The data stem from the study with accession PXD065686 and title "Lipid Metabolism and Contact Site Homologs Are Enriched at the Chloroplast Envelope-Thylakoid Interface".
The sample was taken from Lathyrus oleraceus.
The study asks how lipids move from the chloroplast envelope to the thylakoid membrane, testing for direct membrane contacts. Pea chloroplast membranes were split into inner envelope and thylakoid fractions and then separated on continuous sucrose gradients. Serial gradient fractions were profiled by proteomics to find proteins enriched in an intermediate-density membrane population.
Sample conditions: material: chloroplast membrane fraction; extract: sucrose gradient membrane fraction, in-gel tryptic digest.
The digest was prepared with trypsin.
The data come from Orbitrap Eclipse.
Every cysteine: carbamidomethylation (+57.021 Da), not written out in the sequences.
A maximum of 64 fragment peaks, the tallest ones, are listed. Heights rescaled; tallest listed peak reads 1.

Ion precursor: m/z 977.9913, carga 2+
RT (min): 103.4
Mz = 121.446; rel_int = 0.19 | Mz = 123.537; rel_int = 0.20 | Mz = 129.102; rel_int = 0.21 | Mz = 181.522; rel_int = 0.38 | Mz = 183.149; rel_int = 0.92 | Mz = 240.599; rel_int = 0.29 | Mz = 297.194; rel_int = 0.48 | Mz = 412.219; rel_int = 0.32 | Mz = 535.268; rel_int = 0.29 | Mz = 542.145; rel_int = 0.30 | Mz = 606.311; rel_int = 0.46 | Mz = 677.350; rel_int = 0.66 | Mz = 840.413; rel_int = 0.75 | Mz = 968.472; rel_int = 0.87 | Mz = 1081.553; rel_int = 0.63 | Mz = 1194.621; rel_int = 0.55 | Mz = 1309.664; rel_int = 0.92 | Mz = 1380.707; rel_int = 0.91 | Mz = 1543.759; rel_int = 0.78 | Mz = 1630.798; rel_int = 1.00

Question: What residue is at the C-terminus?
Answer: K (lysine).

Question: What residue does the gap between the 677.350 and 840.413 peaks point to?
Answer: The gap equals 163.063 and corresponds to tyrosine (Y), which has a residue mass of 163.063.

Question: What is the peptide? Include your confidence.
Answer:
1. GGPISYADLIQYAAQ[Deamidated]SATK	90%

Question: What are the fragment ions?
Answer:
- y1-H2O, 129.102
- b5, 412.219
- y5, 535.268
- y6, 606.311
- y7, 677.350
- y8, 840.413
- y9, 968.472
- y10, 1081.553
- y11, 1194.621
- y12, 1309.664
- y13, 1380.707
- y14, 1543.759
- y15, 1630.798

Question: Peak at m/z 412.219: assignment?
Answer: m/z 412.219: b5, the first 5 residues (GGPIS), charge 1+.